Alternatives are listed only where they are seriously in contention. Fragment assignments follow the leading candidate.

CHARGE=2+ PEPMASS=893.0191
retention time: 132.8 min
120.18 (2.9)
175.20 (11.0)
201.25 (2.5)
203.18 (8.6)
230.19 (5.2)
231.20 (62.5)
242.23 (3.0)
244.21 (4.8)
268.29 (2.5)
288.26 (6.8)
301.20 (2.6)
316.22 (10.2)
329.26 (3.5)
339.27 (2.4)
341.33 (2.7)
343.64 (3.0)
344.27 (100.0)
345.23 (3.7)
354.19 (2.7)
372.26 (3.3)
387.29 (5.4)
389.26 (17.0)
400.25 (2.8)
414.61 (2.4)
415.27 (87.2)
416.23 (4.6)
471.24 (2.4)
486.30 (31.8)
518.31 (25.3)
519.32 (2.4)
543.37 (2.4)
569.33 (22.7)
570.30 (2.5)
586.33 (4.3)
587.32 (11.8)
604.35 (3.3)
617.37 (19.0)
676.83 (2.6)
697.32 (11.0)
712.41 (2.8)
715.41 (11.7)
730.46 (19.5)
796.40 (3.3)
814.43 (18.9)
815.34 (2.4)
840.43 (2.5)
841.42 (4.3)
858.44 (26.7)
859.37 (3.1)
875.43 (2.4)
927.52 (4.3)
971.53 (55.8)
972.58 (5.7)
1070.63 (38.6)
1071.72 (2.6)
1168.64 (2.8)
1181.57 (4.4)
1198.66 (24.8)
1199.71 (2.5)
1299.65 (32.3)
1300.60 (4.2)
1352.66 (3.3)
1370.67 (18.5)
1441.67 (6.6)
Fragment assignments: 175.20 (y(1) +R), 288.26 (y(2) +L), 389.26 (y(3) +T), 518.31 (y(4) +E), 617.37 (y(5) +V), 730.46 (y(6) +L), 858.44 (y(7) +Q), 971.53 (y(8) +L), 1070.63 (y(9) +V), 1198.66 (y(10) +Q), 1299.65 (y(11) +T), 1370.67 (y(12) +A), 231.20 (b(2) +(+26.02)-FG), 344.27 (b(3) +L), 415.27 (b(4) +A), 486.30 (b(5) +A), 587.32 (b(6) +T), 715.41 (b(7) +Q), 814.43 (b(8) +V), 927.52 (b(9) +L), 1168.64 (b(11) +QL), 372.26 (y(3)-NH3), 840.43 (y(7)-H2O), 841.42 (y(7)-NH3), 569.33 (b(6)-H2O), 697.32 (b(7)-H2O), 796.40 (b(8)-H2O), 203.18 (a(2)), 316.22 (a(3)), 387.29 (a(4)), 120.18 (F immonium), 416.23 (b(4) 13C), 519.32 (y(4) 13C), 815.34 (b(8) 13C), 859.37 (y(7) 13C), 972.58 (y(8) 13C), 1071.72 (y(9) 13C), 1199.71 (y(10) 13C), 1300.60 (y(11) 13C)
Shortlist:
- (+26.02)-FGLAATQVLQLVETLR (prob. 0.90)
Modified residues: an acetaldehyde adduct on the N-terminus
Theoretical neutral mass: 1784.0196 Da
Intensity explained: 90%
Observed mass: 1784.024 Da
Order not shown by the fragments: F1-G2

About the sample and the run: The sample was sourced from Salmonella phage SPN3US. Recorded for this sample: material: cells; medium: M9CA medium with glucose. The digest was prepared with trypsin. The instrument in this experiment was Orbitrap Fusion Lumos. Fragment masses are of low resolution, good to about 0.5 m/z.